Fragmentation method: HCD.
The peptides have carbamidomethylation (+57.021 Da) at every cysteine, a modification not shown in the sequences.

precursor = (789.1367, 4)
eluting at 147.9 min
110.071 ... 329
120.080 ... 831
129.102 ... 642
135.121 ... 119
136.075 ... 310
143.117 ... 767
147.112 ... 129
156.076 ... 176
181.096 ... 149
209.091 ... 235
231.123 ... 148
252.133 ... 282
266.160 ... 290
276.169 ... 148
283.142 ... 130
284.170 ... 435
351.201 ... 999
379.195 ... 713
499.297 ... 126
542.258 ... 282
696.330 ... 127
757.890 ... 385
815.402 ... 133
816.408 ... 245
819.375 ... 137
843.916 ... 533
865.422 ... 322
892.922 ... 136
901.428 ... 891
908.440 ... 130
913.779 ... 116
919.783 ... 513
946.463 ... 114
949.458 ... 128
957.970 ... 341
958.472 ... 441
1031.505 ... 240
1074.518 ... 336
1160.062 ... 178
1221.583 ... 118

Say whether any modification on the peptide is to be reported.
The answer is no.

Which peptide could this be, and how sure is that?
#1 EPAVYFKEQFLDGDGWTSRWIESKHK, 99%

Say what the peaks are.
y15^2 at 901.428 | imm. F at 120.080 | b4-H2O at 379.195 | y1-H2O at 129.102 | y14^2 at 843.916 | y22^3 at 919.783 | y16^2 13C at 958.472 | y2 at 284.170 | y12^2 at 757.890 | y16^2 at 957.970 | b9-H2O at 1074.518 | imm. H at 110.071 | y21^3 at 865.422 | imm. Y at 136.075 | y2-H2O at 266.160 | b5-H2O at 542.258 | y20^3 at 816.408 | y17^2 at 1031.505 | b2-H2O at 209.091 | y19^2 at 1160.062 | int(FK) at 276.169 | y15-NH3^2 at 892.922 | y13^2 at 815.402 | y1 at 147.112 | y16-NH3^2 at 949.458 | y4 at 499.297 | b10-H2O at 1221.583 | b8-H2O at 946.463

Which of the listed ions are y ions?
y1, y2, y4, y12, y13, y14, y15, y16, y17, y19, y20, y21 and y22.

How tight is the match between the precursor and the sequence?
Theoretical m/z 789.1412; mass error -5.7 ppm.

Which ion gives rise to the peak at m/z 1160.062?
At m/z 1160.062: y19^2, corresponding to the last 19 residues (EQFLDGDGWTSRWIESKHK), charge 2+.